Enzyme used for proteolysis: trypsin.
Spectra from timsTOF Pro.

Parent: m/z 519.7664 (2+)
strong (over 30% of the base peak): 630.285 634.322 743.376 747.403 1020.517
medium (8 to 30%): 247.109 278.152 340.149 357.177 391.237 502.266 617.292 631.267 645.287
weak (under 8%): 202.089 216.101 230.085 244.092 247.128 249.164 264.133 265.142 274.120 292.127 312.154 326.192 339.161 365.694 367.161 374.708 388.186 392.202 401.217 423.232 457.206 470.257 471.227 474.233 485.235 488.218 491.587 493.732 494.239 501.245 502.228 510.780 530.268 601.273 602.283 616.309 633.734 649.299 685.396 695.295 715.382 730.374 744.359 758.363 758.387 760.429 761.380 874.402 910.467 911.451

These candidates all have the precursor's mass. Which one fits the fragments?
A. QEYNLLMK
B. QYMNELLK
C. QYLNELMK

Choice C, QYLNELMK.

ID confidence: high
Assigned peaks:
  278.152 y2
  391.237 y3
  634.322 y5
  747.403 y6
  910.467 y7
  292.127 b2
  761.380 b6
  502.266 y4-18
  616.309 y5-18
  617.292 y5-17
  730.374 y6-17
  365.694 y6-17^2
  274.120 b2-18
  388.186 b3-17
  501.245 b4-18
  502.228 b4-17
  630.285 b5-18
  631.267 b5-17
  743.376 b6-18
  744.359 b6-17
  874.402 b7-18
  264.133 a2
  244.092 internal NE
  357.177 internal LNE
  470.257 internal LNEL
  488.218 internal NELM